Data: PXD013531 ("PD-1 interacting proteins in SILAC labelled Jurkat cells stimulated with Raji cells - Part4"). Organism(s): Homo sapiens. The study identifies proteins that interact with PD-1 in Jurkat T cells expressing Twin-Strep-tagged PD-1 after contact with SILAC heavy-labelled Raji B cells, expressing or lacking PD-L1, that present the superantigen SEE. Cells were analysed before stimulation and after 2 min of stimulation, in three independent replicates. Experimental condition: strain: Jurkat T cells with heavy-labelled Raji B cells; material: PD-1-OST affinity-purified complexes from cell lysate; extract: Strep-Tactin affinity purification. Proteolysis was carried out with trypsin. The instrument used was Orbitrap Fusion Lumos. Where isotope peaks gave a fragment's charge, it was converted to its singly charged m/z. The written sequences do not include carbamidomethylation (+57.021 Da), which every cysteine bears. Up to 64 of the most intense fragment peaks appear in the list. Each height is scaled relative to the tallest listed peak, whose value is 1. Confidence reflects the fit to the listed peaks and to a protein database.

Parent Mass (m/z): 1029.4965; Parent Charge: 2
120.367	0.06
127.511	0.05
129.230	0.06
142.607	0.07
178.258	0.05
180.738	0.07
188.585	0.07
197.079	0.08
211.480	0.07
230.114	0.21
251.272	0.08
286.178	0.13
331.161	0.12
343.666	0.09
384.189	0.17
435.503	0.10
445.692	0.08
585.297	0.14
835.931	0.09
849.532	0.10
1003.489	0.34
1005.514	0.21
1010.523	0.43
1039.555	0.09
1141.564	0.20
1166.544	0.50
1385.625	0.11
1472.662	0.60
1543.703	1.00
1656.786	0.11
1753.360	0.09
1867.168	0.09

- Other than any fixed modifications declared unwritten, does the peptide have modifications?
  Yes, the peptide is modified: a heavy SILAC label on K19.

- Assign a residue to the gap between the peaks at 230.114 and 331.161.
  Measured gap 101.047 versus residue mass 101.048: a match to threonine (T).

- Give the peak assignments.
  y5 585.297 | y9 1010.523 | y10 +M 1141.564 | y12 +ED 1385.625 | y13 +S 1472.662 | y14 +A 1543.703 | y15 +I 1656.786 | b2 +TQ 230.114 | b3 +T 331.161 | b4-H2O 384.189 | TAI internal 286.178

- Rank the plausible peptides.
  {"TQTAIASEDMPNTLTEAEK(+8)": 0.99}

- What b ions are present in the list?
  b2 and b3.

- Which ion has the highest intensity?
  m/z 1543.703, ion y14, the last 14 residues (ASEDMPNTLTEAEK), charge 1+.

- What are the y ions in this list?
  y5, y9, y10, y12, y13, y14 and y15.